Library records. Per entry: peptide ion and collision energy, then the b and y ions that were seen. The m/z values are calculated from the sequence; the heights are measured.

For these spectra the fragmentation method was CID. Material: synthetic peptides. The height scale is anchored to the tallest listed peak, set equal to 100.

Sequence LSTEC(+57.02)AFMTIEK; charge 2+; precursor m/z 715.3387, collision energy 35
276.155	11 y2
389.239	17 y3
431.214	9 b4
490.287	46 y4
500.236	7 y8^2+
564.757	4 y9^2+
591.244	11 b5
615.281	80 y10^2+
621.328	43 y5
658.797	26 y11^2+
662.281	11 b6
768.396	46 y6
809.350	9 b7
839.433	48 y7
940.390	15 b8
999.464	100 y8
1041.438	6 b9
1128.506	24 y9
1154.522	6 b10
1229.554	26 y10
1283.565	7 b11
1316.586	7 y11

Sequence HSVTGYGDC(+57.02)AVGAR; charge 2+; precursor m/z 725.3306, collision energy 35
225.098	27 b2
246.156	1 y2
303.178	11 y3
324.167	14 b3
402.246	6 y4
425.214	8 b4
473.283	8 y5
482.236	15 b5
513.227	2 y10^2+
563.751	12 y11^2+
602.756	2 b12^2+
633.314	65 y6
645.299	22 b6
656.801	5 y13^2+
702.321	8 b7
748.341	11 y7
805.362	64 y8
817.348	32 b8
968.425	30 y9
977.378	3 b9
1025.447	64 y10
1048.415	5 b10
1126.495	100 y11
1147.484	16 b11
1204.505	2 b12
1225.563	68 y12
1275.542	7 b13
1312.595	35 y13

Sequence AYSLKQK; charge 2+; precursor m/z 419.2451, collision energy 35
147.113	5 y1
235.108	26 b2
275.171	6 y2
302.195	19 y5^2+
322.140	7 b3
383.727	30 y6^2+
403.266	11 y3
435.224	2 b4
516.350	14 y4
563.319	5 b5
603.382	100 y5
691.377	8 b6
766.446	2 y6

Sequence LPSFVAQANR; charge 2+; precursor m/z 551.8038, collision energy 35
175.119	2 y1
211.144	5 b2
289.162	5 y2
298.176	2 b3
329.685	1 y6^2+
360.199	11 y3
403.219	3 y7^2+
445.245	7 b4
446.735	3 y8^2+
488.258	17 y4
495.262	100 y9^2+
544.313	11 b5
559.295	49 y5
615.350	6 b6
658.363	35 y6
743.409	4 b7
805.432	13 y7
814.446	3 b8
892.464	36 y8
928.489	2 b9
989.516	4 y9

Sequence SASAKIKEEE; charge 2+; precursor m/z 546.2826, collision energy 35
159.076	6 b2
246.108	7 b3
317.146	7 b4
388.213	8 y6^2+
406.146	9 y3
408.235	5 b8^2+
423.732	7 y7^2+
445.241	10 b5
467.248	100 y8^2+
472.756	33 b9^2+
502.767	21 y9^2+
534.241	35 y4
558.325	23 b6
647.325	44 y5
686.420	18 b7
775.420	30 y6
815.462	14 b8
846.457	24 y7
933.489	35 y8
944.505	5 b9

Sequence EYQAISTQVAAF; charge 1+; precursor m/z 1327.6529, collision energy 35
605.293	4 b5
636.335	2 y6
692.325	2 b6
723.367	2 y7
793.373	2 b7
836.451	3 y8
907.488	5 y9
921.431	11 b8
1020.500	49 b9
1035.547	2 y10
1091.537	44 b10
1162.574	100 b11

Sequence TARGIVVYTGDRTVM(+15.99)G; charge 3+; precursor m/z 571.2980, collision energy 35
223.075	12 y2
322.143	2 y3
349.221	3 b7^2+
376.174	2 y7^2+
386.215	1 b4
423.191	2 y4
426.698	7 y8^2+
430.753	9 b8^2+
481.277	13 b9^2+
499.299	11 b5
508.229	9 y9^2+
509.788	5 b10^2+
557.763	5 y10^2+
579.292	1 y5
598.367	6 b6
645.352	6 b12^2+
694.319	6 y6
695.875	8 b13^2+
697.436	13 b7
745.410	100 b14^2+
751.340	17 y7
852.388	6 y8
860.499	5 b8
1015.451	2 y9

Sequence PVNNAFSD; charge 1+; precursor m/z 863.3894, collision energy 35
311.171	18 b3
368.145	2 y3
425.214	13 b4
496.251	64 b5
553.225	5 y5
643.320	100 b6
667.268	15 y6
730.352	99 b7
766.337	5 y7

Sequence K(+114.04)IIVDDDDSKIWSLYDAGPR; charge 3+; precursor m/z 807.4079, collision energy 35
272.172	3 y2
329.193	6 y3
339.664	2 y6^2+
342.208	1 b5^2+
356.229	16 b2
396.206	1 y7^2+
400.230	35 y4
457.235	1 b7^2+
469.313	27 b3
515.257	13 y5
532.762	1 y9^2+
558.264	2 b9^2+
568.382	15 b4
589.304	3 y10^2+
622.312	5 b10^2+
653.351	4 y11^2+
678.321	28 y6
678.854	32 b11^2+
683.409	7 b5
696.867	32 y12^2+
754.381	14 y13^2+
771.894	24 b12^2+
791.405	17 y7
798.436	9 b6
811.894	3 y14^2+
815.410	3 b13^2+
869.408	21 y15^2+
871.952	15 b14^2+
878.437	50 y8
913.463	5 b7
926.921	23 y16^2+
953.483	7 b15^2+
976.455	41 y17^2+
1010.997	13 b16^2+
1028.490	18 b8
1032.997	100 y18^2+
1046.515	9 b17^2+
1064.516	66 y9
1075.026	3 b18^2+
1089.539	15 y19^2+
1115.521	10 b9
1123.552	1 b19^2+
1177.600	19 y10
1243.616	7 b10
1305.695	1 y11
1356.701	1 b11
1392.727	2 y12
1542.780	1 b12

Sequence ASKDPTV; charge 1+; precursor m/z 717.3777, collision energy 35
219.134	2 y2
287.171	9 b3
316.187	18 y3
402.198	100 b4
431.214	20 y4
499.251	5 b5
559.309	22 y5
600.299	19 b6
646.341	3 y6

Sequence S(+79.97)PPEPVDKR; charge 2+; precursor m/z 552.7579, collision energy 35
175.119	2 y1
303.214	30 y2
420.732	29 y7^2+
469.259	100 y8^2+
491.154	1 b4
614.362	5 y5
743.405	5 y6
802.302	8 b7

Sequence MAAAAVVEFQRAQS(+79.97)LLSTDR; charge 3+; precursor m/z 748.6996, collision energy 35
239.616	1 y4^2+
274.122	14 b3
290.146	3 y2
296.158	1 y5^2+
345.159	10 b4
352.701	2 y6^2+
391.194	14 y3
416.196	15 b5
436.200	2 y7^2+
478.226	64 y4
500.229	3 y8^2+
515.265	21 b6
535.748	4 y9^2+
587.805	19 b11^2+
591.310	19 y5
614.333	41 b7
623.324	11 b12^2+
677.827	13 y11^2+
687.353	36 b13^2+
704.394	17 y6
770.853	7 b14^2+
815.883	10 y13^2+
827.395	14 b15^2+
865.417	48 y14^2+
871.392	19 y7
883.937	15 b16^2+
890.444	8 b9
914.951	100 y15^2+
927.453	15 b17^2+
950.470	88 y16^2+
977.976	3 b18^2+
985.988	51 y17^2+
999.451	6 y8
1018.503	13 b10
1021.507	41 y18^2+
1035.490	3 b19^2+
1057.026	35 y19^2+
1070.488	4 y9
1174.604	4 b11
1226.589	1 y10
1245.641	5 b12

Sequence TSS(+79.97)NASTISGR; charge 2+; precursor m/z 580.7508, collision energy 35
175.119	6 y1
189.087	6 b2
232.140	18 y2
267.156	2 y5^2+
319.172	100 y3
356.085	4 b3
403.212	2 y8^2+
432.257	42 y4
470.128	5 b4
486.711	11 y9^2+
530.227	12 y10^2+
533.304	40 y5
541.165	27 b5
620.336	83 y6
628.197	3 b6
691.373	23 y7
729.245	5 b7
805.416	15 y8
842.329	9 b8
929.361	4 b9
972.415	16 y9
986.383	4 b10

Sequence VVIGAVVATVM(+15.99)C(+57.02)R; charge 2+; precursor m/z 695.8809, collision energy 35
312.228	2 b3
335.150	15 y2
369.250	2 b4
426.707	13 y7^2+
440.287	23 b5
476.241	3 y8^2+
482.185	64 y3
511.760	12 y9^2+
539.355	54 b6
540.270	14 y10^2+
581.253	54 y4
596.812	39 y11^2+
638.424	53 b7
646.347	1 y12^2+
682.301	53 y5
709.461	28 b8
753.338	100 y6
810.508	23 b9
852.407	86 y7
909.577	9 b10
951.475	32 y8
1022.512	6 y9
1056.612	15 b11
1079.534	17 y10
1192.618	5 y11
1216.643	4 b12